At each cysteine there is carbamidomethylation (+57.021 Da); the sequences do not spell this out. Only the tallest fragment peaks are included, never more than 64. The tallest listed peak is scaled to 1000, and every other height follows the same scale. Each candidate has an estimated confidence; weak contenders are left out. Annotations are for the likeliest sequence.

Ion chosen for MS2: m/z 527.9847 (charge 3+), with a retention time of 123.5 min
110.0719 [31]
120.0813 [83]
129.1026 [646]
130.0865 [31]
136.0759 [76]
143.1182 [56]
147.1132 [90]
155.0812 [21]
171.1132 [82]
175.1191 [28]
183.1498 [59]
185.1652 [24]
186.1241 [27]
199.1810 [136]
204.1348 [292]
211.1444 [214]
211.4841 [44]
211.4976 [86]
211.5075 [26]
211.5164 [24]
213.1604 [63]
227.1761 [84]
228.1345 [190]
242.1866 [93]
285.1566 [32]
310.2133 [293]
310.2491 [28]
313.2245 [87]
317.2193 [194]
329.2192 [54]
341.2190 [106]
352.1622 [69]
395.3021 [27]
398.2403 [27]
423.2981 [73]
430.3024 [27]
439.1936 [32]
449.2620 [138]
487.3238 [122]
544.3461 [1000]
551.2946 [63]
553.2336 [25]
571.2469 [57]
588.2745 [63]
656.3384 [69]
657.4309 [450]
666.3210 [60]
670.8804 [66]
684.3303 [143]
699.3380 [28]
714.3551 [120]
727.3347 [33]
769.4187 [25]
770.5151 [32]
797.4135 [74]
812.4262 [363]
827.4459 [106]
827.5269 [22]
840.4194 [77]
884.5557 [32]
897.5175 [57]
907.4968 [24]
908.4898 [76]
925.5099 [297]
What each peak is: 147.1132 -> y1 +K, 204.1348 -> y2 +G, 317.2193 -> y3 +L, 430.3024 -> y4 +L, 487.3238 -> y5 +G, 544.3461 -> y6 +G, 657.4309 -> y7 +L, 329.2192 -> y7++, 770.5151 -> y8 +L, 884.5557 -> y10 +GG, 670.8804 -> y16++, 242.1866 -> b2 +LK, 812.4262 -> b10, 925.5099 -> b11 +L, 129.1026 -> y1-H2O, 130.0865 -> y1-NH3, 186.1241 -> y2-H2O, 907.4968 -> b11-H2O, 908.4898 -> b11-NH3, 897.5175 -> a11, 143.1182 -> int(GL-CO), 155.0812 -> int(PG), 171.1132 -> int(GL), 199.1810 -> int(LL-CO), 227.1761 -> int(LL), 228.1345 -> int(GGL), 341.2190 -> int(GGLL)
Top hit: LKPGGGTSGGLLGGLLGK
Probability correct: 0.99
PTMs: none | Formula: C70H124N20O21 | Theoretical neutral mass: 1580.9250 Da | Share of listed intensity explained: 65% | Bond coverage: 10 of 17 | Source protein: BPI fold-containing family A member 1 (BPIFA1, Q9NP55) | Protein positions: 77-94 | Precursor neutral mass: 1580.932 Da | Order not shown by the fragments: L1-K2, P3-S8

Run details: The sample is from Homo sapiens. Sample details: material: stimulated saliva; extract: LysC and trypsin digest; method: nano-LC C18 reversed phase, Q Exactive HF, top12 DDA HCD. Peptide fragmentation: HCD.